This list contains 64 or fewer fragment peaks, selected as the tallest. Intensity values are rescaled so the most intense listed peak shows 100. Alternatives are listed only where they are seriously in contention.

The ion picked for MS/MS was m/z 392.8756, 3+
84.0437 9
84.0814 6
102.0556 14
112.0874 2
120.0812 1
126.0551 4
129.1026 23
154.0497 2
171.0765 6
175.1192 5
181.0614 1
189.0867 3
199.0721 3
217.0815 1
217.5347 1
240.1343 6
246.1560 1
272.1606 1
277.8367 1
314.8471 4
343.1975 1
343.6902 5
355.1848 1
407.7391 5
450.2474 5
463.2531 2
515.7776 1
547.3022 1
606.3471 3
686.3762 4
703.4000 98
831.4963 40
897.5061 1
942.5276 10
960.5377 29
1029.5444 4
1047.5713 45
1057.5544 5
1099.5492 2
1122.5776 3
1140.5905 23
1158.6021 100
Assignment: ESEKPRGFAR (confidence 0.99)
Precursor error: +0.2 ppm
Cleavages seen: 8 of 9
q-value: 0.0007
Organism: Homo sapiens
Observed mass: 1175.605 Da
Residues the ladder does not order: G7-F8
Marked peaks:
84.0437 9 immonium E-H2O
84.0814 6 immonium K-NH3
102.0556 14 a1
112.0874 2 immonium R-NH3
120.0812 1 immonium F
126.0551 4 none
129.1026 23 none
154.0497 2 none
171.0765 6 none
175.1192 5 y1
181.0614 1 none
189.0867 3 a2
199.0721 3 b2-H2O
217.0815 1 b2
217.5347 1 none
240.1343 6 none
246.1560 1 y2
272.1606 1 none
277.8367 1 y7^3+
314.8471 4 none
343.1975 1 none
343.6902 5 y6-NH3^2+
355.1848 1 b6-H2O^2+
407.7391 5 y7-NH3^2+
450.2474 5 y4
463.2531 2 none
515.7776 1 y9-NH3^2+
547.3022 1 none
606.3471 3 y5
686.3762 4 y6-NH3
703.4000 98 y6
831.4963 40 y7
897.5061 1 none
942.5276 10 y8-H2O
960.5377 29 y8
1029.5444 4 none
1047.5713 45 y9
1057.5544 5 none
1099.5492 2 none
1122.5776 3 none
1140.5905 23 none
1158.6021 100 none

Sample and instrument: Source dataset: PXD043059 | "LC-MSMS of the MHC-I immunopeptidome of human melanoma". Sample from Homo sapiens. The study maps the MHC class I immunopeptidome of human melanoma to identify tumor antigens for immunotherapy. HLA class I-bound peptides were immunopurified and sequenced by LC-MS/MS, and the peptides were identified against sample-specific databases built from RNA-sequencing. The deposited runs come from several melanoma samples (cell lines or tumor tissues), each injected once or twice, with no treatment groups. Recorded for this sample: extract: MHC class I immunoprecipitated peptides. The samples were not digested with a protease. Spectra from orbitrap.